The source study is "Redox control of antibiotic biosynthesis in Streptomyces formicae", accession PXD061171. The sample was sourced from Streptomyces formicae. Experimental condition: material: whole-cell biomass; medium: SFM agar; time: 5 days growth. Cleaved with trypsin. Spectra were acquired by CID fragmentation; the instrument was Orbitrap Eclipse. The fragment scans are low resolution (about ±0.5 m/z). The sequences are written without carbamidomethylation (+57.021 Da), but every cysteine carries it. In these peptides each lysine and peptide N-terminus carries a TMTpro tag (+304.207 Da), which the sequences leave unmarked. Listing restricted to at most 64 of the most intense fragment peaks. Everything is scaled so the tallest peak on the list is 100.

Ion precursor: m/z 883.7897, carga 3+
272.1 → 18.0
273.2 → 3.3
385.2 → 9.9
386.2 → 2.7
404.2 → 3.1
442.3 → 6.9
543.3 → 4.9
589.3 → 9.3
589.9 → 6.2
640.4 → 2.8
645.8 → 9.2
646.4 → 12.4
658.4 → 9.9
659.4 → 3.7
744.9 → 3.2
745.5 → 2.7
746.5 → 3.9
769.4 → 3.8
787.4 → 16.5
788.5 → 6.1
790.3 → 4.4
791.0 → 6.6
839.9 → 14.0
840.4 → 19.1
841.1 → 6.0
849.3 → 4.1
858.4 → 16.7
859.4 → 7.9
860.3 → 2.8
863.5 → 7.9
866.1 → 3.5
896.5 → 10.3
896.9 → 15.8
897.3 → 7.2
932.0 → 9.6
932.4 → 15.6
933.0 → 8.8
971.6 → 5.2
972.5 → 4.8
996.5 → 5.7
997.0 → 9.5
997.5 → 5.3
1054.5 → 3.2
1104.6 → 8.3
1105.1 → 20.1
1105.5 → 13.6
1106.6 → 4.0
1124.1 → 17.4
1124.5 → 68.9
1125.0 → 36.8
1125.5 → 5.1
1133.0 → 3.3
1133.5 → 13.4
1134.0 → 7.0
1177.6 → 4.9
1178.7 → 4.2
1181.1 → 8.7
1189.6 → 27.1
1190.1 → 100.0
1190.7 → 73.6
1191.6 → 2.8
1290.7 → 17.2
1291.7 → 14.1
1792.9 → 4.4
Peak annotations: y2 +PR = 272.1 | y3 +L = 385.2 | y4 +G = 442.3 | y5 +T = 543.3 | y6 +D = 658.4 | y7 +E = 787.4 | y8 +A = 858.4 | y9 +I = 971.6 | b1 +V = 404.2 | b4 +TLQ = 746.5 | b8 = 1177.6 | b8++ = 589.3 | b9 +I = 1290.7 | b9++ = 645.8 | b11++ +CE = 790.3 | b12++ +V = 839.9 | b13++ +I = 896.9 | b14++ +A = 932.4 | b15++ +E = 997.0 | b16++ +D = 1054.5 | b17++ +T = 1104.6 | b18++ +G = 1133.5 | b19++ +L = 1189.6 | y6-H2O = 640.4 | y7-H2O = 769.4 | y16-H2O++ = 863.5 | b18-H2O++ = 1124.5 | y3 M+1 = 386.2 | y6 M+1 = 659.4 | y7 M+1 = 788.5 | y8 M+1 = 859.4 | b8 M+1 = 1178.7 | b9 M+1 = 1291.7
Ranked matches:
* VTLQCAEAICEVIAEDTGLPR (99%)
Modified residues: only the fixed ones; Elemental formula: C106[13C]7H190N28[15N]2O38S2; Monoisotopic mass: 2648.3474 Da; Precursor mass error: -0.1 ppm; Explained intensity: 47%; Bond coverage: 13 of 20; From protein: Transcriptional regulator, TetR family (KY5_5278c, A0A291QFK6); Protein positions: 137-157; Residues the ladder does not order: T2-Q4, C5-A8, C10-E11, P20-R21